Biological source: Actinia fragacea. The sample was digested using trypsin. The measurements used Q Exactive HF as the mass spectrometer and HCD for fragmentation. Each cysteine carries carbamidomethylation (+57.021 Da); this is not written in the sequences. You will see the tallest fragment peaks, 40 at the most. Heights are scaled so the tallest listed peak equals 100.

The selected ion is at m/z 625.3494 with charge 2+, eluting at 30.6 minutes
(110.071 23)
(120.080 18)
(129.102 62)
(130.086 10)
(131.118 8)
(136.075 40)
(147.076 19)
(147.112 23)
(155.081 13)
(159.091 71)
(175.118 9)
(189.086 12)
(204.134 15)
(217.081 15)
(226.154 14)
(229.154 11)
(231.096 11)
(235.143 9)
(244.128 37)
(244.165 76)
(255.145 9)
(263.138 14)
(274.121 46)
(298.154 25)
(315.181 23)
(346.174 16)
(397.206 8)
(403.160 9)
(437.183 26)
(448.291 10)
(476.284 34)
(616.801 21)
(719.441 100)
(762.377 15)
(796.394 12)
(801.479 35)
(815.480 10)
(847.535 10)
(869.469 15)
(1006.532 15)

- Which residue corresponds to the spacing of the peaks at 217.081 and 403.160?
  The residue matching the gap of 186.079 is tryptophan (W), residue mass 186.079.

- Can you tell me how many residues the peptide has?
  11 residues in total.

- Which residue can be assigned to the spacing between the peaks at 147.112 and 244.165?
  Delta = 97.053; match: proline (P) (residue mass 97.053).

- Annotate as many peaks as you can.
  m/z 147.112: y1 +K
m/z 244.165: y2 +P
m/z 719.441: y7
m/z 847.535: y8 +K
m/z 217.081: b2 +SE
m/z 403.160: b3 +W
m/z 796.394: b7
m/z 1006.532: b9 +PI
m/z 129.102: y1-18
m/z 130.086: y1-17
m/z 226.154: y2-18
m/z 189.086: a2
m/z 476.284: int. PPAPI
m/z 159.091: Imm-W

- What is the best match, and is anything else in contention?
  SEWKPPAPIPK
Certainty: 99%
Alternative assignments: nothing close

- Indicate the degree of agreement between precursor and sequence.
  The computed m/z is 625.3506; the error is therefore -1.9 ppm.

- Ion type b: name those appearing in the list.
  b2, b3, b7 and b9.